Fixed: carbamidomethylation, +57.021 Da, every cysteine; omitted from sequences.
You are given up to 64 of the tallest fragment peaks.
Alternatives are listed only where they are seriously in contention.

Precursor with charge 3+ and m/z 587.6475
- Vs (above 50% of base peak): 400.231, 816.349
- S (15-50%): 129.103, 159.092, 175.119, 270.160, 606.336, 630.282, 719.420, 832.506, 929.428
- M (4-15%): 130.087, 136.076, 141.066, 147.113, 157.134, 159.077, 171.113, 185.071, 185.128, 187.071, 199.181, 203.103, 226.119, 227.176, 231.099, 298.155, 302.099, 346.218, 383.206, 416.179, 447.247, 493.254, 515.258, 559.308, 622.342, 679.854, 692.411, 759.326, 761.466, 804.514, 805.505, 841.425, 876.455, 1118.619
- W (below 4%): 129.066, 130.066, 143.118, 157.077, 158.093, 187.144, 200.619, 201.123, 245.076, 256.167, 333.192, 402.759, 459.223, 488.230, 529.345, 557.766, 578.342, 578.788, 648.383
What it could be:
* AGGVAHLLLLGEDDPQR (0.99)
Monoisotopic mass: 1759.9217 Da
Precursor error: -0.6 ppm
Intensity explained: 61%
Bond coverage: 11 of 16
From protein: 2,3-dihydroxybenzoate-AMP ligase (Pden_2386, A1B4N1)
Measured neutral mass: 1759.921 Da
Order not shown by the fragments: A1-G2, G3-H6, P15-Q16
Peak assignments: 175.119: y1+, 400.231: y3+, 200.619: y3++, 515.258: y4+, 630.282: y5+, 759.326: y6+, 816.349: y7+, 929.428: y8+, 129.066: b2+, 493.254: b6+, 606.336: b7+, 719.420: b8+, 832.506: b9+, 383.206: y3-NH3+, 158.093: a3+, 578.342: a7+, 804.514: a9+, 143.118: internal VA-CO, 159.077: internal GE-CO, 171.113: internal VA, 187.071: internal GE, 199.181: internal LL-CO, 226.119: internal PQ, 227.176: internal LL, 245.076: internal ED, 302.099: internal GED

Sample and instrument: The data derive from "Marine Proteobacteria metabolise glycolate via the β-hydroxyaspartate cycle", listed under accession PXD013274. The sample is from Paracoccus denitrificans PD1222. Sample details: strain: PD1222; material: cells; time: mid-exponential phase; extract: SDS lysate, tryptic peptides (SP3). Protease for the digest: trypsin. Instrument: Q Exactive.